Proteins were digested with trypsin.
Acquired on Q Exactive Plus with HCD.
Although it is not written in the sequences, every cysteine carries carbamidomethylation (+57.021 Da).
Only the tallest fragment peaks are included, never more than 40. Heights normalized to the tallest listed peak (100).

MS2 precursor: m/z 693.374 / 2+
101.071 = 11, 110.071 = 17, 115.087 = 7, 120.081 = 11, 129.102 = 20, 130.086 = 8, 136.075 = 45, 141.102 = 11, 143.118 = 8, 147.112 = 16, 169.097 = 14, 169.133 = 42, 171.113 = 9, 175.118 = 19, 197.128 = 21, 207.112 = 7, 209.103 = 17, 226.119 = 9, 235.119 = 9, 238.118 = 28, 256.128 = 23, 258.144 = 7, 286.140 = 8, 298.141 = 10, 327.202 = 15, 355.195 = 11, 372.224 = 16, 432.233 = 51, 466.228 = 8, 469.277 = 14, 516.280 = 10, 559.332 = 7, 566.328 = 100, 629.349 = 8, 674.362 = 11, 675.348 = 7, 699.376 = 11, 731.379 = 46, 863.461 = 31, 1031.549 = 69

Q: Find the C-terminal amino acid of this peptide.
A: Lysine, written K.

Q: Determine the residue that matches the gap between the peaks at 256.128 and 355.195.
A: Between the peaks lies a gap of 99.067, matching valine (V), for which the residue mass is 99.068.

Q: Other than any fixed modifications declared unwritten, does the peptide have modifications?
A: No, none to report.

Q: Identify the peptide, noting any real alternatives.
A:
- ASPVPAPAEPPPQK | very high, 99%

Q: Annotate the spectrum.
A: [(101.071, "Imm-Q"), (129.102, "y1-18"), (130.086, "y1-17"), (141.102, "int(PA-28)"), (147.112, "y1"), (169.097, "int(PA)"), (169.133, "int(PV-28)"), (197.128, "int(PV)"), (226.119, "int(PQ)"), (238.118, "b3-18"), (256.128, "b3"), (258.144, "y2-17"), (298.141, "int(PAE)"), (327.202, "a4"), (355.195, "b4"), (372.224, "y3"), (432.233, "y8^2"), (466.228, "int(PAPAE)"), (469.277, "y4"), (516.280, "y10^2"), (566.328, "y5"), (863.461, "y8"), (1031.549, "y10")]

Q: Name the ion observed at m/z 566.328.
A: At m/z 566.328: y5, corresponding to the last 5 residues (PPPQK), charge 1+.